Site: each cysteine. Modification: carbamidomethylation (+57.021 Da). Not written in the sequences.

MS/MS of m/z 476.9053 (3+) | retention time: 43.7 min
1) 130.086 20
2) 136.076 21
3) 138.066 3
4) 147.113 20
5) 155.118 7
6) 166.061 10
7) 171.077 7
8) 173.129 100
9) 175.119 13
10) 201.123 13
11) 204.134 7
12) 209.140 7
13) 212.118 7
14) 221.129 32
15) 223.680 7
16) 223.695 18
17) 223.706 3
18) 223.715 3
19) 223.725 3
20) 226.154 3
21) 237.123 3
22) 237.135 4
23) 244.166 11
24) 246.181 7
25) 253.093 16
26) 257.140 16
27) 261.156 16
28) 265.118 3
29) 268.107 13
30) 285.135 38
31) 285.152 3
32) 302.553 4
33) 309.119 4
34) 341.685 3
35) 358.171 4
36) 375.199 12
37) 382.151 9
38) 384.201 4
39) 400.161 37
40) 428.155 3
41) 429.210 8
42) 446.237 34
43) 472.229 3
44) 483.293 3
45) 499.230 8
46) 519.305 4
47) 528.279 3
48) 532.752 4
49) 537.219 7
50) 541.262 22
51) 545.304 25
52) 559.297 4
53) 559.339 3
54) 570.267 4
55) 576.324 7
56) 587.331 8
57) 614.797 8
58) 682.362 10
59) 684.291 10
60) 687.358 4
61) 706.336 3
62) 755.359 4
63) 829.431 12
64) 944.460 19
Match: TVFHDFHVANGGK (confidence 99%)
Mods: none
Share of listed intensity explained: 65%
Backbone bonds with an ion: 11 of 12
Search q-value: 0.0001
Protein match: Aminomethyltransferase (KK1_004552, A0A151STU4)
Residues: 38-50
Annotated peaks:
1) 130.086 20 [y1-NH3]
2) 136.076 21 [?]
3) 138.066 3 [?]
4) 147.113 20 [y1]
5) 155.118 7 [?]
6) 166.061 10 [?]
7) 171.077 7 [?]
8) 173.129 100 [a2]
9) 175.119 13 [?]
10) 201.123 13 [b2]
11) 204.134 7 [y2]
12) 209.140 7 [internal HV-CO]
13) 212.118 7 [?]
14) 221.129 32 [?]
15) 223.680 7 [?]
16) 223.695 18 [?]
17) 223.706 3 [?]
18) 223.715 3 [?]
19) 223.725 3 [?]
20) 226.154 3 [?]
21) 237.123 3 [?]
22) 237.135 4 [internal HV]
23) 244.166 11 [?]
24) 246.181 7 [?]
25) 253.093 16 [internal HD]
26) 257.140 16 [internal FH-CO]
27) 261.156 16 [y3]
28) 265.118 3 [?]
29) 268.107 13 [?]
30) 285.135 38 [internal FH]
31) 285.152 3 [?]
32) 302.553 4 [?]
33) 309.119 4 [?]
34) 341.685 3 [y7²⁺]
35) 358.171 4 [y4-NH3]
36) 375.199 12 [y4]
37) 382.151 9 [?]
38) 384.201 4 [internal VFH]
39) 400.161 37 [internal FHD]
40) 428.155 3 [?]
41) 429.210 8 [y5-NH3]
42) 446.237 34 [y5]
43) 472.229 3 [?]
44) 483.293 3 [?]
45) 499.230 8 [internal VFHD]
46) 519.305 4 [?]
47) 528.279 3 [y6-NH3]
48) 532.752 4 [y10-NH3²⁺]
49) 537.219 7 [internal HDFH]
50) 541.262 22 [y10²⁺]
51) 545.304 25 [y6]
52) 559.297 4 [?]
53) 559.339 3 [?]
54) 570.267 4 [?]
55) 576.324 7 [?]
56) 587.331 8 [?]
57) 614.797 8 [y11²⁺]
58) 682.362 10 [y7]
59) 684.291 10 [?]
60) 687.358 4 [?]
61) 706.336 3 [?]
62) 755.359 4 [?]
63) 829.431 12 [y8]
64) 944.460 19 [y9]

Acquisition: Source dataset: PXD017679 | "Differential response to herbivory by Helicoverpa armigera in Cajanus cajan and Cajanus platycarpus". In terms of species, the sample is from Cajanus cajan. Experimental condition: material: leaf. The digesting enzyme was trypsin. Instrument used: Q Exactive HF.